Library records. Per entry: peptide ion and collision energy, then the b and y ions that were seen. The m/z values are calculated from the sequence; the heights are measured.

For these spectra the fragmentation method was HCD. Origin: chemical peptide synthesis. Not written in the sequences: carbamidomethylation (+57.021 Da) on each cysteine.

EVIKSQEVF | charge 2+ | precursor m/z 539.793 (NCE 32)
(166.086 100) y1
(229.118 20) b2
(265.155 24) y2
(342.202 4) b3
(470.297 4) b4
(557.329 5) b5
(685.388 20) b6
(737.383 10) y6
(814.430 38) b7
(850.467 20) y7
(913.499 5) b8

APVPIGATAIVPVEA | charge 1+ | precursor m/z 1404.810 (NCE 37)
(169.097 36) b2
(268.166 100) b3
(365.218 28) b4
(415.219 15) y4
(478.302 12) b5
(535.324 19) b6
(606.361 22) b7
(707.409 18) b8
(778.446 25) b9

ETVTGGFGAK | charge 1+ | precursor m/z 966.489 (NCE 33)
(147.113 17) y1
(218.150 18) y2
(231.098 10) b2
(275.171 66) y3
(330.166 8) b3
(422.240 61) y4
(431.214 6) b4
(479.261 57) y5
(536.283 99) y6
(545.257 15) b6
(637.330 100) y7
(692.325 6) b7
(736.399 32) y8
(749.346 7) b8
(820.384 7) b9
(837.446 14) y9

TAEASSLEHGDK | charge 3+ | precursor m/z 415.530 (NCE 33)
(147.113 26) y1
(173.092 100) b2
(319.161 18) y3
(436.709 13) y8²⁺
(456.220 35) y4
(585.263 14) y5
(698.347 21) y6
(785.379 21) y7
(872.411 28) y8
(926.421 10) b9

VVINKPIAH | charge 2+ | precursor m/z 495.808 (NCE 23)
(156.077 39) y1
(199.144 52) b2
(227.114 10) y2
(312.228 8) b3
(340.198 7) y3
(396.740 83) y7²⁺
(426.271 5) b4
(437.251 26) y4
(446.274 32) y8²⁺
(554.366 4) b5
(565.346 13) y5
(679.389 44) y6
(764.503 6) b7
(792.473 100) y7
(835.540 28) b8

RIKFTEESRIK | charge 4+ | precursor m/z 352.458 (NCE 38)
(147.113 36) y1
(199.647 2) b3²⁺
(252.169 14) y4²⁺
(260.197 16) y2
(270.192 74) b2
(273.182 20) b4²⁺
(316.690 2) y5²⁺
(323.705 2) b5²⁺
(381.211 2) y6²⁺
(383.212 2) b9³⁺
(398.287 100) b3
(416.298 14) y3
(431.735 3) y7²⁺
(452.748 3) b7²⁺
(503.330 94) y4
(545.356 6) b4
(632.373 100) y5
(646.404 3) b5
(761.415 48) y6
(775.446 2) b6
(862.463 22) y7
(1009.531 2) y8

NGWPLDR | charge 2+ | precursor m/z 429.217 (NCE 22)
(172.072 5) b2
(175.119 2) y1
(250.645 9) y4²⁺
(290.146 1) y2
(343.685 5) y5²⁺
(358.151 32) b3
(403.230 2) y3
(455.204 1) b4
(500.283 100) y4
(686.362 5) y5
(743.383 3) y6

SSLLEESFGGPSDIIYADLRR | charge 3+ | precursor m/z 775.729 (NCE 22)
(175.119 39) y1
(288.155 31) b3
(401.239 21) b4
(659.325 9) b6
(659.859 12) y11²⁺
(688.370 47) y12²⁺
(716.881 100) y13²⁺
(746.357 15) b7
(790.415 66) y14²⁺
(833.931 58) y15²⁺
(898.452 63) y16²⁺
(950.447 11) b9
(962.974 83) y17²⁺
(1019.516 54) y18²⁺
(1076.058 19) y19²⁺

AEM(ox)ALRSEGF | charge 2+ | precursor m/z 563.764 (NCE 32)
(166.086 41) y1
(201.087 44) b2
(223.108 35) y2
(344.676 3) b6²⁺
(348.122 19) b3
(352.150 1) y3
(388.192 1) b7²⁺
(419.159 8) b4
(439.182 2) y4
(452.713 1) b8²⁺
(463.724 8) y8²⁺
(528.245 2) y9²⁺
(595.283 41) y5
(688.345 8) b6
(708.367 49) y6
(775.377 4) b7
(779.405 100) y7
(904.419 16) b8
(926.440 56) y8
(961.441 13) b9
(1055.483 2) y9

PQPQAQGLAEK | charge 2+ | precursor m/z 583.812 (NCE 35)
(147.113 8) y1
(226.119 96) b2
(276.155 4) y2
(323.171 1) b3
(347.193 6) y3
(422.730 1) y8²⁺
(451.230 1) b4
(460.277 2) y4
(471.256 29) y9²⁺
(517.298 12) y5
(522.267 1) b5
(645.357 6) y6
(650.326 2) b6
(707.347 2) b7
(716.394 18) y7
(820.431 1) b8
(844.452 6) y8
(891.468 1) b9
(941.505 100) y9
(1069.564 1) y10

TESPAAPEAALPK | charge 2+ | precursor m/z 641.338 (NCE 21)
(147.113 4) y1
(231.098 36) b2
(244.166 11) y2
(318.130 31) b3
(357.250 3) y3
(482.777 81) y10²⁺
(486.219 5) b5
(526.293 100) y11²⁺
(557.257 21) b6
(725.419 44) y7
(796.456 11) y8
(867.493 5) y9
(964.546 34) y10
(1038.510 4) b11
(1051.578 26) y11

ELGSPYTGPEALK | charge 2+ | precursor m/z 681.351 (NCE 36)
(147.113 15) y1
(243.134 25) b2
(260.197 13) y2
(300.155 11) b3
(331.234 17) y3
(387.187 3) b4
(460.277 2) y4
(488.261 19) y9²⁺
(531.777 1) y10²⁺
(557.329 34) y5
(614.351 60) y6
(715.398 86) y7
(878.462 39) y8
(975.515 100) y9
(1062.547 6) y10
(1119.568 27) y11

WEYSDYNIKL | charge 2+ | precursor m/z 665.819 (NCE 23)
(132.102 2) y1
(260.197 19) y2
(316.129 57) b2
(373.281 3) y3
(479.193 8) b3
(487.324 4) y4
(508.258 2) y8²⁺
(566.225 1) b4
(600.272 1) b9²⁺
(650.387 8) y5
(681.251 2) b5
(765.414 7) y6
(844.315 1) b6
(852.446 27) y7
(958.358 3) b7
(1015.509 100) y8
(1071.442 11) b8
(1144.552 21) y9

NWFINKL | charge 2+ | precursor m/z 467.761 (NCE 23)
(132.102 5) y1
(260.197 9) y2
(301.130 39) b2
(317.700 1) y5²⁺
(374.240 18) y3
(410.739 9) y6²⁺
(448.198 16) b3
(487.324 29) y4
(561.282 2) b4
(634.392 100) y5
(675.325 1) b5
(803.420 2) b6
(820.472 4) y6